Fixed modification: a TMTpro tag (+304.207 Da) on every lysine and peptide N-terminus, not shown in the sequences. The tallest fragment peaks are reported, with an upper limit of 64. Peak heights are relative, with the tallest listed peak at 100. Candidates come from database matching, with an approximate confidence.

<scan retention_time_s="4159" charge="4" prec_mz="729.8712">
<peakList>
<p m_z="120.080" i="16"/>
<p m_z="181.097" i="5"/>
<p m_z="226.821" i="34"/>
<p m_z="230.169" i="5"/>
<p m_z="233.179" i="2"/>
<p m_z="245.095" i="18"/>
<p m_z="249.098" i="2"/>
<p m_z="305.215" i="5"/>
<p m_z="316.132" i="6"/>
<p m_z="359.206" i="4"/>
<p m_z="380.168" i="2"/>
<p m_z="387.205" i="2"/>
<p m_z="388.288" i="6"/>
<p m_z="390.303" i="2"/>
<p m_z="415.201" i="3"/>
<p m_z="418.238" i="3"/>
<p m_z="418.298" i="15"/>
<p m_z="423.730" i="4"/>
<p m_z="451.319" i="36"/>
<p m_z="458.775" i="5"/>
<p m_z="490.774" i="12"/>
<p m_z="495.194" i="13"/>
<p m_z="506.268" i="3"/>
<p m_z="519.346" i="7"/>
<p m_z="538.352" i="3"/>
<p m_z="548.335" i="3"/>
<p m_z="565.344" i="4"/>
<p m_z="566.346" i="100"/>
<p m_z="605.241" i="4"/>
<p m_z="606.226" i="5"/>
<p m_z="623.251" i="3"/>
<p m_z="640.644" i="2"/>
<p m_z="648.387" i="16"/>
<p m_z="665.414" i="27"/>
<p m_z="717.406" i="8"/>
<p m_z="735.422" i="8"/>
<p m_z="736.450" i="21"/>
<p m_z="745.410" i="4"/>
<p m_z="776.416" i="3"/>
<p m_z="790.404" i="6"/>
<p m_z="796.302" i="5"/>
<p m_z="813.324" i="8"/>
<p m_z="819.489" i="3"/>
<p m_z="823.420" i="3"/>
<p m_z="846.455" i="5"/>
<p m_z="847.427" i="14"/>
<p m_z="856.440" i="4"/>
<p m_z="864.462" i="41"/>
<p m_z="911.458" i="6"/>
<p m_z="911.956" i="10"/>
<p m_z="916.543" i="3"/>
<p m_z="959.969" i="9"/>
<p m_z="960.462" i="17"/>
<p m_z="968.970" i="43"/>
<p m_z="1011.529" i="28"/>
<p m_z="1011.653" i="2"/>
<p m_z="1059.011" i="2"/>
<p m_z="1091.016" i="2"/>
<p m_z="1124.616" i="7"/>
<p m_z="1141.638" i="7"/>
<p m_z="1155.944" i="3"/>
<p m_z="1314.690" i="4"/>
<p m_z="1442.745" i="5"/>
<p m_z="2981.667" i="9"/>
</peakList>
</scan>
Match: ITESEFLW[Trp->Kynurenin]QHNQDPM[Oxidation]AVDK
Estimated probability: 0.80
Alternative assignments: ITESEFLW[Trp->Kynurenin]QHNQDP[Oxidation]MAVDK 0.05
The site of the modification is ambiguous.
Neutral mass: 2915.456 Da
Fragment annotation for the leading candidate:
| m/z | ion |
|---|---|
| 566.346 | y2 |
| 968.970 | b13^2 |
| 864.462 | b5 |
| 451.319 | y1 |
| 1011.529 | b6 |
| 665.414 | y3 |
| 736.450 | y4 |
| 245.095 | PM[Oxidation] internal |
| 960.462 | b13-NH3^2 |
| 120.080 | immonium F |
| 648.387 | b3 |
| 418.298 | b1 |
| 847.427 | b11^2 |
| 495.194 | HNQD internal |
| 490.774 | y6^2 |
| 911.956 | b12^2+i |
| 959.969 | b13-H2O^2 |
| 717.406 | b4-H2O |
| 735.422 | b4 |
| 1124.616 | b7 |
| 519.346 | b2 |
| 911.458 | b12^2 |
| 316.132 | PM[Oxidation]A internal |
| 790.404 | b10^2 |
| 458.775 | y6-CH4SO^2 |
| 305.215 | cleaved tag |
| 1442.745 | b9 |
| 846.455 | b5-H2O |
| 1314.690 | b8 |
| 819.489 | y5-CH4SO |
| 916.543 | y6-CH4SO |
| 548.335 | y2-H2O |
| 415.201 | PM[Oxidation]AV internal |
| 380.168 | QHN internal |
| 1091.016 | b15^2 |
| 390.303 | a1 |

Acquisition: Proteins were proteolysed with trypsin. Spectrometer: Orbitrap Fusion Lumos.